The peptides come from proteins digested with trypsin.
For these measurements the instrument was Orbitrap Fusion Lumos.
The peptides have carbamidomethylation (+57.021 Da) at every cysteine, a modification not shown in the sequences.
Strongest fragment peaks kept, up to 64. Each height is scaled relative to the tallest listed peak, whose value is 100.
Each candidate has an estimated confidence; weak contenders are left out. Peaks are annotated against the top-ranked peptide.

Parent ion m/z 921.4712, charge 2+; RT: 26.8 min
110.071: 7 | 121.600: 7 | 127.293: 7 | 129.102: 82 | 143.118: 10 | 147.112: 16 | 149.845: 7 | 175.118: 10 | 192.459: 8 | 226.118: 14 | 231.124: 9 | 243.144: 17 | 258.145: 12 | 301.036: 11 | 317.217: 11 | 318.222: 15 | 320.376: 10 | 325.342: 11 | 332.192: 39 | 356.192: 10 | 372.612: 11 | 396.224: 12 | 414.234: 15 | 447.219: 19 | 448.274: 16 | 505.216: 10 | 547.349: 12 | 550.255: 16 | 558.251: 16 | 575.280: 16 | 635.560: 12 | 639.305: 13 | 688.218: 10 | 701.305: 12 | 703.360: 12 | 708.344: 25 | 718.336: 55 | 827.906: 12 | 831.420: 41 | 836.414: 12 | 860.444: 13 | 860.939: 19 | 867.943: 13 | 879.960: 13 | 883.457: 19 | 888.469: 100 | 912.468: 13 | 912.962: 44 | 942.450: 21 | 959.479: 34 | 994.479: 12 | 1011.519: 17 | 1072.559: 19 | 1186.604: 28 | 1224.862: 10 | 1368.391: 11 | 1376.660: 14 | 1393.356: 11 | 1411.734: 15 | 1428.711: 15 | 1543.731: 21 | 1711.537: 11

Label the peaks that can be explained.
  147.112 y1+ +K
  332.192 y3+ +GQ
  447.219 y4+ +D
  575.280 y5+ +Q
  718.336 y6+ +E[Methyl]
  831.420 y7+ +I
  959.479 y8+ +Q
  1072.559 y9+ +I
  1186.604 y10+ +N
  1428.711 y12+ +NQ
  1543.731 y13+ +D
  836.414 y14++ +K
  414.234 b4+
  883.457 b8+
  1011.519 b9+ +Q
  129.102 y1-H2O+
  258.145 y2-NH3+
  558.251 y5-NH3+
  701.305 y6-NH3+
  942.450 y8-NH3+
  827.906 y14-NH3++
  396.224 b4-H2O+
  639.305 b6-NH3+
  143.118 a2+
  912.468 prec-H2O++
  912.962 prec-NH3++
  356.192 internal-QNI

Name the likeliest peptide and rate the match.
GIKDNQNIQIE[Methyl]QDGQK
Assignment confidence: 0.90

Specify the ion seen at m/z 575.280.
m/z: 575.280 | Ion: y5+ | Description: the last 5 residues (QDGQK), charge 1+

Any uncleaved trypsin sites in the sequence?
1, located after K3.